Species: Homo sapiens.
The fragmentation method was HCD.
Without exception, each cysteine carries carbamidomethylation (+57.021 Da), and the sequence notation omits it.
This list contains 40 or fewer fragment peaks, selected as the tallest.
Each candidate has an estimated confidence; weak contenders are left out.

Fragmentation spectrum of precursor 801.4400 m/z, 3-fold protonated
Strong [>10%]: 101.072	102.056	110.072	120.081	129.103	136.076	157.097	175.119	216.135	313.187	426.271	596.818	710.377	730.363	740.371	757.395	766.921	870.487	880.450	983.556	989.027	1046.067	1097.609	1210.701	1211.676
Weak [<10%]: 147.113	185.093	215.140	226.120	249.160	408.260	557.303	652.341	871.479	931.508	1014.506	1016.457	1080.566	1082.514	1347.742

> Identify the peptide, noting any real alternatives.
PSKLDSGKELHINLIPNKQDR (confidence 99%)

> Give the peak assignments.
101.072 (imm Q) | 102.056 (imm E) | 110.072 (imm H) | 157.097 (b3^2+) | 175.119 (y1) | 185.093 (b2) | 216.135 (int(SK)) | 313.187 (b3) | 408.260 (b4-H2O) | 426.271 (b4) | 596.818 (b11^2+) | 710.377 (b13^2+) | 740.371 (y6-NH3) | 757.395 (y6) | 766.921 (b14^2+) | 870.487 (y7) | 931.508 (y16^2+) | 983.556 (y8) | 989.027 (y17^2+) | 1080.566 (y9-NH3) | 1097.609 (y9) | 1210.701 (y10) | 1347.742 (y11)

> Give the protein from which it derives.
Heat shock protein HSP 90-alpha (HSP90AA1, P07900), residues 67 to 87.

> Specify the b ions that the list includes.
b2, b3, b4, b11, b13 and b14.